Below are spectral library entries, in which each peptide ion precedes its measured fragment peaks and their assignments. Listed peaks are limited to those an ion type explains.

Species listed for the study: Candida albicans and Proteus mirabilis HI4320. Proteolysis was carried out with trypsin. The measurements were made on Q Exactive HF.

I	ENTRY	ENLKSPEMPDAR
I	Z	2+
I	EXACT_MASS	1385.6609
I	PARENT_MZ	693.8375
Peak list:
#1 158.093 (6) [y1-17]
#2 175.119 (26) [y1]
#3 226.083 (26) [b2-18]
#4 229.131 (7) [y2-17]
#5 244.093 (61) [b2]
#6 246.156 (100) [y2]
#7 339.169 (8) [b3-18]
#8 357.178 (8) [b3]
#9 441.211 (14) [y4-17]
#10 458.238 (10) [y4]
#11 554.299 (10) [b5-18]
#12 572.302 (7) [b5]
#13 589.278 (24) [y5]
#14 815.371 (60) [y7]
#15 902.405 (60) [y8]
#16 1030.494 (18) [y9]
How sure: confident